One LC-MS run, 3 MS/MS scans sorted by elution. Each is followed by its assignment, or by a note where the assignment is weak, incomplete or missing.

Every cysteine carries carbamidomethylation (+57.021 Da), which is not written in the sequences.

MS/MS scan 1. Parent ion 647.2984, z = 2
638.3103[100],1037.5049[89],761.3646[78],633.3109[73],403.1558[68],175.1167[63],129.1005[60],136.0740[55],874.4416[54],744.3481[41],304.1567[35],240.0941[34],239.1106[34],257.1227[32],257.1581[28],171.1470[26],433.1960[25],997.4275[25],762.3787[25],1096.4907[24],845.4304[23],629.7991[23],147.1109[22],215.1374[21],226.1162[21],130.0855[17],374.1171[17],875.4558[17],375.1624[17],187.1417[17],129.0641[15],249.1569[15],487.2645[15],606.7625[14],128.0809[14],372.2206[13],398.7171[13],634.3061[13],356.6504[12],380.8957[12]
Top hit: unassigned

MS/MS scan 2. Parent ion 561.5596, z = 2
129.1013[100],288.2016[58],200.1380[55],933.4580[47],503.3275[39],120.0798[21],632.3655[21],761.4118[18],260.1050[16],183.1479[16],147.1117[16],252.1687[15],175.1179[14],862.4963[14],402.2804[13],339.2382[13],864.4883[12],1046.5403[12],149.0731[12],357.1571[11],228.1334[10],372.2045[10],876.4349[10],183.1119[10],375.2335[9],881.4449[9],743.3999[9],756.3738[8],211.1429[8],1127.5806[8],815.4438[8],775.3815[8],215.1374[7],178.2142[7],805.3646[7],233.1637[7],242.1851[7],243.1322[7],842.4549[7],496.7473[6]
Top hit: none found

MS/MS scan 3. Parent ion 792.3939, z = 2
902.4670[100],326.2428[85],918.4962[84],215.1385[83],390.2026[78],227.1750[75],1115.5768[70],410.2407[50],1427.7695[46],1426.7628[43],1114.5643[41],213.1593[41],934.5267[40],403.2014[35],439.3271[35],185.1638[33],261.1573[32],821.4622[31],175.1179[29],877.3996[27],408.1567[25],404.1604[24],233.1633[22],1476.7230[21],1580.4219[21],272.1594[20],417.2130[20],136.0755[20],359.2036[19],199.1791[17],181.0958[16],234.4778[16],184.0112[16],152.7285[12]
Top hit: unassigned

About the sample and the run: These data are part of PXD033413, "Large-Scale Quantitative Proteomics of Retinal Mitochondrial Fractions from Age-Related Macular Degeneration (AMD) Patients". Species: Homo sapiens. Sample conditions: material: retinal pigment epithelium, organelle-enriched fraction; clinical group: no AMD (Minnesota Grading System stage 1). The protease here was trypsin. For these measurements the instrument was Orbitrap Fusion Lumos.